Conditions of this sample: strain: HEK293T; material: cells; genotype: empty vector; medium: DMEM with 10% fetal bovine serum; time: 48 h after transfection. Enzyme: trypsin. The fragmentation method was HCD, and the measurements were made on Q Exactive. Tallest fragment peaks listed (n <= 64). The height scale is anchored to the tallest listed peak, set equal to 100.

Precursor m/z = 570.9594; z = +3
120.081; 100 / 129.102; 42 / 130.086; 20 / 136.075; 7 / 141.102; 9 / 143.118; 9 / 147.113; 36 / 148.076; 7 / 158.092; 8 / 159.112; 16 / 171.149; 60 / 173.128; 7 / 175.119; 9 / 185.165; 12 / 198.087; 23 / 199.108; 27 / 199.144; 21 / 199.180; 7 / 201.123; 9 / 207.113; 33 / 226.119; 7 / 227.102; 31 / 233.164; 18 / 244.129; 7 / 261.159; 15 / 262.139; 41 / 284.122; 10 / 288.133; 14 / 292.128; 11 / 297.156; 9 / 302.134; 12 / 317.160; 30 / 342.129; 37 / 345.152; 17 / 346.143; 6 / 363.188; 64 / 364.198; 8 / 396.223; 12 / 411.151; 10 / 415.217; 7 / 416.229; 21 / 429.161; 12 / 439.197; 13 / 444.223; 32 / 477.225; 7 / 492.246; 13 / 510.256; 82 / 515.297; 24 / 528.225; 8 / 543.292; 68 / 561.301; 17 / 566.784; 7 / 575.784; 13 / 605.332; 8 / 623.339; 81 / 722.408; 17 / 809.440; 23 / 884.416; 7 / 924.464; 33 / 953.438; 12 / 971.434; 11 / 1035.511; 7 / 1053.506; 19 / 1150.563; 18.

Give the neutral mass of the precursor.
Subtract 1.00728 from the m/z and multiply the result by 3: 1709.856 Da.

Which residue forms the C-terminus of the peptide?
Lysine (K)

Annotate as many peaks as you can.
147.113: y1+, 262.139: y2+, 561.301: y5+, 884.416: y8+, 492.246: y9++, 924.464: b9+, 1053.506: b10+, 1150.563: b11+, 129.102: y1-H2O+, 130.086: y1-NH3+, 244.129: y2-H2O+, 543.292: y5-H2O+, 809.440: b8-H2O+, 1035.511: b10-H2O+

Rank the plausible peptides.
PGLM[Oxidation]ALEVPEPLGEDK
Reliability: very likely, 95%
Other possibilities: P[Oxidation]GLMALEVPEPLGEDK, long shot, 5%
Too few site-determining ions to place the modification firmly.

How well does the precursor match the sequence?
Computed m/z 570.9588, giving +1.0 ppm error.

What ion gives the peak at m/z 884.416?
Peak m/z 884.416 -> y8+: the last 8 residues (PEPLGEDK), charge 1+.

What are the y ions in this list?
y1, y2, y5, y8 and y9.

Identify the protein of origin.
RNA-binding protein 42 (RBM42, Q9BTD8), residues 333 to 348.